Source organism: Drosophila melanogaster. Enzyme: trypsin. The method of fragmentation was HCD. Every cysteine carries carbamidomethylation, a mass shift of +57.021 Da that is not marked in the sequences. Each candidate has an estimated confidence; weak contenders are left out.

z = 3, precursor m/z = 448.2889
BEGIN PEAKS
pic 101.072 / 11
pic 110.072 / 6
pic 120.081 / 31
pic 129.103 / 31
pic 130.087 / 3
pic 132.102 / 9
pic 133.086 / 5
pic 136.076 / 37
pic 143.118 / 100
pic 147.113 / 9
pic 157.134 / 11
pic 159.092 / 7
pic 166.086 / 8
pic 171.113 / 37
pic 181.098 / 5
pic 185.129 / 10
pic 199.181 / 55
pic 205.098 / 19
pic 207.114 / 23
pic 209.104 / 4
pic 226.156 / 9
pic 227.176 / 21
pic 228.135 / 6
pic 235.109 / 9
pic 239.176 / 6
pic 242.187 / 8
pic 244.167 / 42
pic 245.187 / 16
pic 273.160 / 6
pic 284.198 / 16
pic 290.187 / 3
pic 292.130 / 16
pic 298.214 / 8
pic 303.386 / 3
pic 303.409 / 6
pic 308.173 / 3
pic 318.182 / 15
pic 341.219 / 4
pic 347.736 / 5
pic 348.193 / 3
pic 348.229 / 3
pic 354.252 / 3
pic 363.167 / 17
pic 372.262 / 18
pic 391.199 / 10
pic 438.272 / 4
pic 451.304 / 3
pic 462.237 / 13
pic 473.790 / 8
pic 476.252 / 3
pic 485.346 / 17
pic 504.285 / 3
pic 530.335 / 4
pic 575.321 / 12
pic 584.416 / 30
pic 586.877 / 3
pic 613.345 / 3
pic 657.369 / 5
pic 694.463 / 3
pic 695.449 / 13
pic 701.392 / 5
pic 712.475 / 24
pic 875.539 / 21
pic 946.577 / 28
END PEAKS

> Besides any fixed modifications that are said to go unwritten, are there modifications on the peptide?
The answer is no.

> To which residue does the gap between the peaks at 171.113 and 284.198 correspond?
It works out to 113.085, which fits leucine or isoleucine (L/I) (residue mass 113.084).

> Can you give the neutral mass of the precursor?
Applying (m/z − 1.00728) × 3 yields 1341.845 Da.

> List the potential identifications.
GLLIAYQVLKPK - 0.99

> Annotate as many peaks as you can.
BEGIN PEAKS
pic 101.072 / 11 Imm-Q
pic 110.072 / 6 unassigned
pic 120.081 / 31 unassigned
pic 129.103 / 31 y1-H2O
pic 130.087 / 3 y1-NH3
pic 132.102 / 9 unassigned
pic 133.086 / 5 unassigned
pic 136.076 / 37 Imm-Y
pic 143.118 / 100 a2
pic 147.113 / 9 y1
pic 157.134 / 11 int IA-CO
pic 159.092 / 7 unassigned
pic 166.086 / 8 unassigned
pic 171.113 / 37 b2
pic 181.098 / 5 unassigned
pic 185.129 / 10 int IA
pic 199.181 / 55 int LL-CO
pic 205.098 / 19 unassigned
pic 207.114 / 23 int AY-CO
pic 209.104 / 4 unassigned
pic 226.156 / 9 y2-H2O
pic 227.176 / 21 int LL
pic 228.135 / 6 int QV
pic 235.109 / 9 int AY
pic 239.176 / 6 unassigned
pic 242.187 / 8 int LK
pic 244.167 / 42 y2
pic 245.187 / 16 unassigned
pic 273.160 / 6 unassigned
pic 284.198 / 16 b3
pic 290.187 / 3 unassigned
pic 292.130 / 16 int YQ
pic 298.214 / 8 int LIA
pic 303.386 / 3 unassigned
pic 303.409 / 6 unassigned
pic 308.173 / 3 unassigned
pic 318.182 / 15 unassigned
pic 341.219 / 4 int QVL
pic 347.736 / 5 unassigned
pic 348.193 / 3 int IAY
pic 348.229 / 3 y6-NH3^2
pic 354.252 / 3 y3-H2O
pic 363.167 / 17 int AYQ
pic 372.262 / 18 y3
pic 391.199 / 10 int YQV
pic 438.272 / 4 y7^2
pic 451.304 / 3 unassigned
pic 462.237 / 13 int AYQV
pic 473.790 / 8 y8^2
pic 476.252 / 3 int IAYQ
pic 485.346 / 17 y4
pic 504.285 / 3 int YQVL
pic 530.335 / 4 y9^2
pic 575.321 / 12 unassigned
pic 584.416 / 30 y5
pic 586.877 / 3 y10^2
pic 613.345 / 3 unassigned
pic 657.369 / 5 unassigned
pic 694.463 / 3 unassigned
pic 695.449 / 13 y6-NH3
pic 701.392 / 5 unassigned
pic 712.475 / 24 y6
pic 875.539 / 21 y7
pic 946.577 / 28 y8
END PEAKS

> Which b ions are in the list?
b2 and b3.